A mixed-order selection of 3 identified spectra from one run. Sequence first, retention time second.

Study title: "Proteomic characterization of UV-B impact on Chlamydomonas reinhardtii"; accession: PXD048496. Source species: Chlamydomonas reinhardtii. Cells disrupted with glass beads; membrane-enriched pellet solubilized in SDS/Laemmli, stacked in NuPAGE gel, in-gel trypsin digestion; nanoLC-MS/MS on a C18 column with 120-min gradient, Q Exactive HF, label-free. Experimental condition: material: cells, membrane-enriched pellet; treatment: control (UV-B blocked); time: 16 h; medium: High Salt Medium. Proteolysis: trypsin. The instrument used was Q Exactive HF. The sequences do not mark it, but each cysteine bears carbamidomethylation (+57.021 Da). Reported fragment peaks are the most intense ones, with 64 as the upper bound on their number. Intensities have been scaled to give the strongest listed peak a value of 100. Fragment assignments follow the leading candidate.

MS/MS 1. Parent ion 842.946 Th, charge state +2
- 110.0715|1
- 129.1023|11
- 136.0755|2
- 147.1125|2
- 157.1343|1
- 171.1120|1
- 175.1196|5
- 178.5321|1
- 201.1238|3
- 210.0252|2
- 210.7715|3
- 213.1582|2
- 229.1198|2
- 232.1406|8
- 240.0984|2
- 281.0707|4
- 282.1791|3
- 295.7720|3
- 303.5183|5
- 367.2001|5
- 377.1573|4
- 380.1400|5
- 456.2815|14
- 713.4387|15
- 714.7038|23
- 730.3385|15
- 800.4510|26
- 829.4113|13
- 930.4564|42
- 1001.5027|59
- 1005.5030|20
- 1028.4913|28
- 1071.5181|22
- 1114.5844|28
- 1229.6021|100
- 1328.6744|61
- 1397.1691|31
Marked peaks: y1 = 175.1196, y2 = 232.1406, y8 = 730.3385, y9 = 829.4113, y10 = 930.4564, y11 = 1001.5027, y12 = 1114.5844, y13 = 1229.6021, y14 = 1328.6744, b2 = 229.1198, b4 = 456.2815, a2 = 201.1238, internal-VA = 171.1120
ID: DLKVDLATVAGTGPN(+0.98)GR (confidence 90%)
tR = 41.5 min

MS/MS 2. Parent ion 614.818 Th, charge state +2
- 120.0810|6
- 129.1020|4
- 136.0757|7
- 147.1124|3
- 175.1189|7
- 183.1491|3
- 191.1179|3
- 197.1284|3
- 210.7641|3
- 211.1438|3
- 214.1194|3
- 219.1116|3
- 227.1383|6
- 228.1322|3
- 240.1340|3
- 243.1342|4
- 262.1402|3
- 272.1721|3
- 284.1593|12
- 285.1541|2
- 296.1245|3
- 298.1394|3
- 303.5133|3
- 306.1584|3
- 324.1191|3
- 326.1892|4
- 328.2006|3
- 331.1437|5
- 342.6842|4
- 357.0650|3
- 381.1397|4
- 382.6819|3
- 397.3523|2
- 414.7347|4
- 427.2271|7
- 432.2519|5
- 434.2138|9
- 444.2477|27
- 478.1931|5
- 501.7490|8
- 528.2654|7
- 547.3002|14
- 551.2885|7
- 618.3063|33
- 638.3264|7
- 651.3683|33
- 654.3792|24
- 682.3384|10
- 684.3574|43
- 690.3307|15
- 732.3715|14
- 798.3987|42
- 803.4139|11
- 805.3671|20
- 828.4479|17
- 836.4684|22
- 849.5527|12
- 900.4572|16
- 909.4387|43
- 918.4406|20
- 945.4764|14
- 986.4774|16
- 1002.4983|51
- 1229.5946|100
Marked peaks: y1 = 175.1189, y2 = 306.1584, y3 = 434.2138, y4 = 547.3002, y5 = 684.3574, y5^2 = 342.6842, y6 = 798.3987, y7 = 945.4764, y8 = 1002.4983, y8^2 = 501.7490, y9^2 = 551.2885, b2 = 227.1383, b3 = 284.1593, b6 = 682.3384, immonium F = 120.0810
ID: (+27.99)-VVGFNHIQMR (confidence 85%)
tR = 44.6 min

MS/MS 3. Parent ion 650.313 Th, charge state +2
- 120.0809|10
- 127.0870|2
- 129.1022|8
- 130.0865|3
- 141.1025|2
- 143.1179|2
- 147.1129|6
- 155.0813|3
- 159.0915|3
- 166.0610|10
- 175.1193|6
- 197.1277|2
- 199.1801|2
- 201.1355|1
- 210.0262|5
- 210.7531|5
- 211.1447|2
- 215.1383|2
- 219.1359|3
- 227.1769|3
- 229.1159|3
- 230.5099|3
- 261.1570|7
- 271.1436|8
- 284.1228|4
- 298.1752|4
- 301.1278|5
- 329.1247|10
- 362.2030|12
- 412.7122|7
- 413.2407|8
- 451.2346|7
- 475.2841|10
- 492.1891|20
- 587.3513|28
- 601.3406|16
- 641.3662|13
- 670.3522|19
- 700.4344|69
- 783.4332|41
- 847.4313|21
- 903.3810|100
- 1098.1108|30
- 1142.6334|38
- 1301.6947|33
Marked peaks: y1 = 147.1129, y2 = 261.1570, y3 = 362.2030, y4 = 475.2841, b1 = 166.0610, b2 = 329.1247, b3 = 492.1891, y1-18 = 129.1022, y1-17 = 130.0865, a2 = 301.1278, immonium F = 120.0809, immonium W = 159.0915
ID: (+27.99)-HYYWFLTNK (confidence 90%)
tR = 65.3 min